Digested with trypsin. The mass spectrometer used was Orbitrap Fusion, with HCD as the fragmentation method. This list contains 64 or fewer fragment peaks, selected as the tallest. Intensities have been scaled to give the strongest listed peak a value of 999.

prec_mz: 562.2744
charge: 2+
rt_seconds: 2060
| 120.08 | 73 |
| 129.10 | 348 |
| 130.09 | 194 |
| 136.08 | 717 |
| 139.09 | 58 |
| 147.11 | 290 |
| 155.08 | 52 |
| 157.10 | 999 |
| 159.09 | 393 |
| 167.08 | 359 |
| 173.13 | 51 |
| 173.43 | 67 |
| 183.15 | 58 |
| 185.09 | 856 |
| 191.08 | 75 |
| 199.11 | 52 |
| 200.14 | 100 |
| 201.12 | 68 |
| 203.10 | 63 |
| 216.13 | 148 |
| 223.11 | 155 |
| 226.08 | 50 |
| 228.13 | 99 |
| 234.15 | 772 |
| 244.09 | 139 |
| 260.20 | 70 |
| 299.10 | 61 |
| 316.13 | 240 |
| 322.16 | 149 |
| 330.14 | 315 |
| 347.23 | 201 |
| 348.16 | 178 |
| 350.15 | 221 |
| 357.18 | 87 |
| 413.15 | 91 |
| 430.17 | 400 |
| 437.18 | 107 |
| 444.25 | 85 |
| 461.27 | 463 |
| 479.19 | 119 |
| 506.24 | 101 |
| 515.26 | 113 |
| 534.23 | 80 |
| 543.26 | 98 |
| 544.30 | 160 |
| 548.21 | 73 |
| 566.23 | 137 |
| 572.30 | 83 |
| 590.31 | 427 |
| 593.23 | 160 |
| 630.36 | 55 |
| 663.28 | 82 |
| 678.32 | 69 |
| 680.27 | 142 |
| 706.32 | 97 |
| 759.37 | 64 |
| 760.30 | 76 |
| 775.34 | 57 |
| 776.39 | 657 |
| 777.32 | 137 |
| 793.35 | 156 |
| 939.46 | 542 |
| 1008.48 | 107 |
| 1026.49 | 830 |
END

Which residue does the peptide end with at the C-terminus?
K = lysine.

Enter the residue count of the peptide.
Residues: 9.

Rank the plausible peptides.
PSYWENISK
Conf.: almost certain

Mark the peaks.
157.10 a2; 185.09 b2; 1026.49 y8; 234.15 y2; 136.08 imm Y; 776.39 y6; 939.46 y7; 461.27 y4; 590.31 y5; 430.17 int. WEN; 159.09 imm W; 167.08 b2-H2O; 129.10 y1-H2O; 330.14 b3-H2O; 147.11 y1; 316.13 int. WE; 350.15 int. YW; 347.23 y3; 130.09 y1-NH3; 348.16 b3; 593.23 int. YWEN; 322.16 int. YW-CO; 216.13 y2-H2O; 244.09 int. EN; 566.23 int. SYWE; 777.32 b6; 479.19 int. YWE; 1008.48 y8-H2O; 437.18 int. SYW; 506.24 a4; 200.14 int. NI-CO; 228.13 int. NI; 543.26 int. WENI; 357.18 int. ENI; 444.25 y4-NH3; 572.30 y5-H2O; 663.28 b5; 534.23 b4; 760.30 b6-NH3; 201.12 int. IS; 759.37 y6-NH3; 173.13 int. IS-CO; 226.08 int. EN-H2O

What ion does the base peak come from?
Assignment for m/z 157.10: a2, i.e. the first 2 residues (PS), charge 1+, minus CO.

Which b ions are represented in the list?
b2, b3, b4, b5 and b6.